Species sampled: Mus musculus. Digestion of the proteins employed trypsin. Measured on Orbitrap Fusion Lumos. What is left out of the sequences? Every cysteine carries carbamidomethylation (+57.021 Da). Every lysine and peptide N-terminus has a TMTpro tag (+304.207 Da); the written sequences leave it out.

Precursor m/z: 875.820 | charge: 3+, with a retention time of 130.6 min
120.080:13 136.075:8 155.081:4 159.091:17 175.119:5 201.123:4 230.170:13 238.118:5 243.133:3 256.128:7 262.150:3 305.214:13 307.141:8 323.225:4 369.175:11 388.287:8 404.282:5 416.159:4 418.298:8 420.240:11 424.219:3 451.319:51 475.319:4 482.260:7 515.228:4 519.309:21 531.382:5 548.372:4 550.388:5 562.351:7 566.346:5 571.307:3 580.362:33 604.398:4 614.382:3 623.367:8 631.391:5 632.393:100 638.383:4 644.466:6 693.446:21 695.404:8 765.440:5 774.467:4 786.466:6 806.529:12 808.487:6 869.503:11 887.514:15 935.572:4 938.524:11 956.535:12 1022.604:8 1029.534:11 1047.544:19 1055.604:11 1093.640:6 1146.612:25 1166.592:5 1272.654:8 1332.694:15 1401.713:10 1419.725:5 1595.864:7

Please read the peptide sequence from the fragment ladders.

The precursor at m/z 875.820, charge 3+, has a neutral mass of 2624.438 Da.

The y-ion series, read from the C-terminus, with a start of 19.018 (water plus a proton):
y1 451.319: +432.301 = K(+304.21)
y2 580.362: +129.043 = E
y3 693.446: +113.084 = L/I
y4 806.529: +113.083 = L/I
y5 935.572: +129.043 = E
y6 1022.604: +87.032 = S
y7 1093.640: +71.036 = A
Between the last y ion and the whole peptide (MH+): 1531.81 = an unresolved gap

b-ion series, N-terminus onward, starting at 1.007 (a proton):
b1 420.240: +419.233 = D with the terminal +304.21
b2 519.309: +99.069 = V
b3 632.393: +113.084 = L/I
b5 786.466: +154.073 = possibly G + P
b6 887.514: +101.048 = T
b7 1047.544: +160.030 = C(+57.02)
b8 1146.612: +99.068 = V
b9 1332.694: +186.082 = W
b10 1419.725: +87.031 = S

From b 1419.725, y 1093.640 and the neutral mass: 113.09 = L/I

Combined: DVL{154.073}TCVWSLASELLEK. These steps give only the mass of each gap. Each L may be isoleucine.

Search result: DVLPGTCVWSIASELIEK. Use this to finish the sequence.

154.073 Da is PG, whose residues add up to 154.074.
Calculated mass 2624.438 Da; observed 2624.438 Da.

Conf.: confident
Peak labels: b3 = 632.393, y1 = 451.319, y2 = 580.362, b8 = 1146.612, b2 = 519.309, y3 = 693.446, b7 = 1047.544, immonium W = 159.091, b9 = 1332.694, b6 = 887.514, whole tag = 305.214, y4 = 806.529, b7-H2O = 1029.534, b6-H2O = 869.503, b1 = 420.240, b10-H2O = 1401.713, y6 = 1022.604, y2-H2O = 562.351, internal-PGT = 256.128, b5 = 786.466, y7 = 1093.640, b10 = 1419.725, internal-PGT-H2O = 238.118, y9-H2O++ = 638.383, internal-PGTCV = 515.228, internal-SI = 201.123, a3 = 604.398, internal-PG = 155.081, y5 = 935.572, internal-PGTC = 416.159, b3-H2O = 614.382, internal-EL = 243.133